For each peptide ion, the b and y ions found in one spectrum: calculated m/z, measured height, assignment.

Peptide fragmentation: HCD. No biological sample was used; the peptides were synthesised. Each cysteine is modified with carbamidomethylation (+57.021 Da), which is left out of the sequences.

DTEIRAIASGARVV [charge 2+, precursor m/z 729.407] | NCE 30
118.086	1	y1
217.082	1	b2
217.155	3	y2
346.124	6	b3
373.256	1	y3
500.307	1	y10 2+
501.314	2	y5
556.849	52	y11 2+
588.346	4	y6
615.310	5	b5
621.333	24	b12 2+
659.383	8	y7
670.868	7	b13 2+
671.894	100	y13 2+
772.468	4	y8
799.431	3	b7
843.505	8	y9
870.468	3	b8
957.500	1	b9
1085.559	2	b11

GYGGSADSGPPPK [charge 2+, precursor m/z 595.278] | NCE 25
147.113	1	y1
221.092	35	b2
244.166	8	y2
278.114	14	b3
335.135	6	b4
341.218	7	y3
384.698	1	y8 2+
422.167	6	b5
428.214	3	y9 2+
438.271	9	y4
456.725	3	y10 2+
485.235	22	y11 2+
493.204	3	b6
495.293	7	y5
566.767	10	y12 2+
582.325	12	y6
608.231	2	b7
695.263	1	b8
697.352	22	y7
752.285	2	b9
768.389	25	y8
849.337	1	b10
855.421	19	y9
912.442	22	y10
946.390	3	b11
969.464	100	y11
1043.443	1	b12

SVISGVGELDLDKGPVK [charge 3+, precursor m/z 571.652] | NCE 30
147.113	28	y1
187.108	49	b2
300.192	37	b3
400.255	6	y4
528.350	18	y5
543.314	6	b6
585.822	31	y11 2+
635.356	16	y12 2+
643.377	6	y6
663.867	47	y13 2+
707.383	100	y14 2+
763.925	84	y15 2+
871.488	16	y8
984.572	18	y9
1113.615	7	y10
1170.636	23	y11

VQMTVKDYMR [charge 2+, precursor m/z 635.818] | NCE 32
175.119	35	y1
228.134	100	b2
356.676	3	y5 2+
359.175	13	b3
406.210	3	y6 2+
456.734	8	y7 2+
460.222	8	b4
469.223	44	y3
522.254	31	y8 2+
584.250	28	y4
586.284	20	y9 2+
712.345	49	y5
802.413	5	b7
811.413	34	y6
912.461	65	y7
1043.501	97	y8

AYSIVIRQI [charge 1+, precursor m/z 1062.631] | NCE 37
235.108	50	b2
260.160	6	y2
322.140	100	b3
416.262	18	y3
435.224	43	b4
529.346	8	y4
534.292	19	b5
628.414	9	y5
647.376	5	b6
741.498	5	y6
803.477	29	b7
931.536	5	b8

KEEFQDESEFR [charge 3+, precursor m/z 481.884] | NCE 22
175.119	5	y1
226.119	1	y3 2+
258.145	4	b2
269.635	10	y4 2+
322.187	24	y2
331.661	16	b5 2+
334.156	2	y5 2+
387.187	15	b3
389.174	11	b6 2+
391.669	5	y6 2+
451.230	28	y3
453.696	7	b7 2+
455.699	3	y7 2+
497.212	3	b8 2+
529.233	2	y8 2+
534.256	33	b4
538.262	100	y4
662.314	20	b5
667.305	25	y5
777.341	32	b6
782.332	48	y6
906.384	8	b7
993.416	1	b8
1122.459	1	b9

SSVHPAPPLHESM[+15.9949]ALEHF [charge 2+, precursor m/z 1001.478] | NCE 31
303.145	37	y2
411.199	100	b4
432.188	13	y3
508.251	14	b5
579.289	45	b6
712.337	40	y12 2+
729.346	11	b14 2+
796.382	19	y14 2+
850.409	21	b16 2+
1116.478	9	y9
1152.580	7	b11
1423.667	40	y12
1591.757	43	y14

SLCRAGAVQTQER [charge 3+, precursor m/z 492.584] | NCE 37
175.119	31	y1
201.123	9	b2
267.138	1	y4 2+
304.162	11	y2
323.160	1	b6 2+
358.679	4	b7 2+
361.154	1	b3
432.220	22	y3
517.255	11	b4
533.268	85	y4
558.299	6	y10 2+
638.315	84	y11 2+
645.314	34	b6
661.326	74	y5
694.857	5	y12 2+
716.351	100	b7
760.395	10	y6
815.419	23	b8
831.432	4	y7
888.453	5	y8
943.478	6	b9
959.490	9	y9

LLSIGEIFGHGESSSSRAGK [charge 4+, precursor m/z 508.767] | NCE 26
147.113	1	y1
227.175	19	b2
303.172	1	y6 2+
314.207	4	b3
346.688	1	y7 2+
368.179	1	y11 3+
387.187	3	y12 3+
390.204	1	y8 2+
436.209	1	y13 3+
454.725	1	y9 2+
473.904	4	y14 3+
483.236	3	y10 2+
516.918	1	y15 3+
518.305	1	y5
535.925	21	y16 3+
551.765	3	y11 2+
573.620	10	y17 3+
580.276	8	y12 2+
602.631	28	y18 3+
605.337	1	y6
640.325	5	y19 3+
653.810	19	y13 2+
692.369	1	y7
710.352	16	y14 2+
774.874	6	y15 2+
779.401	1	y8
803.384	100	y16 2+
859.926	4	y17 2+
903.442	2	y18 2+
908.443	1	y9
965.465	2	y10
1102.524	1	y11
1159.545	1	y12

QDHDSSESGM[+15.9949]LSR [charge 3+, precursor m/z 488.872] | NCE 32
175.119	42	y1
261.639	23	y4 2+
262.151	57	y2
375.235	100	y3
522.270	40	y4
579.292	68	y5
583.211	11	b5
666.324	62	y6
670.243	16	b6
799.285	12	b7
943.339	11	b9

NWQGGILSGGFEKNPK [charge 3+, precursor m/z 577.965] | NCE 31
147.113	4	y1
244.166	25	y2
301.130	30	b2
358.208	13	y3
410.222	2	y7 2+
429.188	13	b3
438.732	12	y8 2+
482.248	27	y9 2+
486.303	12	y4
538.790	27	y10 2+
595.332	7	y11 2+
615.346	11	y5
623.843	16	y12 2+
652.354	100	y13 2+
716.383	53	y14 2+
762.414	7	y6
809.423	3	y15 2+
819.436	11	y7
876.457	41	y8
963.489	75	y9
1076.573	32	y10
1246.679	2	y12
1303.700	3	y13

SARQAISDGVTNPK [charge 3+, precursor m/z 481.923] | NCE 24
147.113	2	y1
159.076	3	b2
222.122	1	b4 2+
244.166	13	y2
257.640	21	b5 2+
279.666	3	y5 2+
308.177	2	y6 2+
314.182	20	b6 2+
315.178	3	b3
357.698	17	b7 2+
358.208	11	y3
365.690	5	y7 2+
409.206	14	y8 2+
415.212	12	b8 2+
443.236	6	b4
443.723	10	b9 2+
459.256	70	y4
465.748	2	y9 2+
493.257	2	b10 2+
514.273	98	b5
543.781	1	b11 2+
558.325	16	y5
600.802	1	b12 2+
615.346	64	y6
627.357	60	b6
643.347	5	y12 2+
649.328	1	b13 2+
678.865	1	y13 2+
714.389	12	b7
730.373	41	y7
817.405	100	y8
829.416	5	b8
886.438	13	b9
930.489	2	y9

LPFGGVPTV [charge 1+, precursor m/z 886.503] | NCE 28
211.144	4	b2
219.134	2	y2
316.187	31	y3
358.213	3	b3
415.255	4	y4
472.255	13	b5
529.298	1	y6
571.324	100	b6
668.377	2	b7
676.366	1	y7
769.424	3	b8
773.419	5	y8

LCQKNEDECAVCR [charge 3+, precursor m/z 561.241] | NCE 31
175.119	26	y1
274.122	47	b2
333.147	17	y5 2+
335.150	37	y2
387.184	7	b6 2+
402.181	8	b3
434.218	63	y3
444.698	11	b7 2+
505.255	91	y4
509.219	13	b8 2+
640.772	36	y10 2+
665.286	86	y5
704.801	34	y11 2+
773.361	14	b6
784.816	100	y12 2+
794.328	34	y6
888.388	18	b7
909.355	19	y7
1017.431	9	b8
1152.441	25	y9